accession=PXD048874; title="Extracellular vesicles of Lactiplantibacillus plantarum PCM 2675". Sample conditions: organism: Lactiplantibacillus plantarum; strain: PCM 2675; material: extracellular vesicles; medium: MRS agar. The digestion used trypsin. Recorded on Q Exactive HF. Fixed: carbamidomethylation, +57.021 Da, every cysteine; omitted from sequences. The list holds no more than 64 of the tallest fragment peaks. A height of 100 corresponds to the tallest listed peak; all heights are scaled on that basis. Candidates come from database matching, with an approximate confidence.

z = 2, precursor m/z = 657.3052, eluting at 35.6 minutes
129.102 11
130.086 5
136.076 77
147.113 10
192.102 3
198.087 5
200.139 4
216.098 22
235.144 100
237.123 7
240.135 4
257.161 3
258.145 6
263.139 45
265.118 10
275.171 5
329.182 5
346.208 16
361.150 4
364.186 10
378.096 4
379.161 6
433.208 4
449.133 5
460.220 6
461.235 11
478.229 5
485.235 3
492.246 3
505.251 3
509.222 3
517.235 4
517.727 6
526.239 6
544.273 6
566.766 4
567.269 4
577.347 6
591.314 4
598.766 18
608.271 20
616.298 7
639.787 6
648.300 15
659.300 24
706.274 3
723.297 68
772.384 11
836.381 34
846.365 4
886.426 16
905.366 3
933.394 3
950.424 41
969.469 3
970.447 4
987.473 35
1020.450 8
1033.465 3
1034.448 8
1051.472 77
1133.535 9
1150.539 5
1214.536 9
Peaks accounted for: 235.144 is a2; 1051.472 is y9; 136.076 is imm. Y; 723.297 is y6; 263.139 is b2; 950.424 is y8; 987.473 is y9-CH4SO; 836.381 is y7; 659.300 is y6-CH4SO; 216.098 is int TN; 608.271 is y5; 598.766 is y10-H2O++; 346.208 is y3; 886.426 is y8-CH4SO; 648.300 is precursor-H2O++; 772.384 is y7-CH4SO; 129.102 is y1-H2O; 461.235 is y4; 364.186 is b3; 147.113 is y1; 265.118 is int YT; 1214.536 is y10; 1034.448 is y9-NH3; 237.123 is int YT-CO; 544.273 is y5-CH4SO; 526.239 is y9++; 517.727 is y9-NH3++; 258.145 is y2-NH3; 379.161 is int YTN; 460.220 is b4-H2O; 275.171 is y2; 478.229 is b4; 329.182 is y3-NH3; 198.087 is int TN-H2O; 130.086 is y1-NH3; 449.133 is int DM[+15.9949]DA; 1150.539 is y10-CH4SO; 591.314 is b5; 378.096 is int DM[+15.9949]D; 361.150 is int YTN-H2O; 517.235 is y9-H2O++; 933.394 is y8-NH3; 1033.465 is y9-H2O; 706.274 is y6-NH3; 492.246 is int YTNL; 257.161 is y2-H2O
Potential peptides:
1. VYTNLDM[+15.9949]DAQK: toss-up
2. VYTNIDM[+15.9949]DAQK: toss-up
The sequence fits with Ile and with Leu.
Precursor neutral mass: 1312.596 Da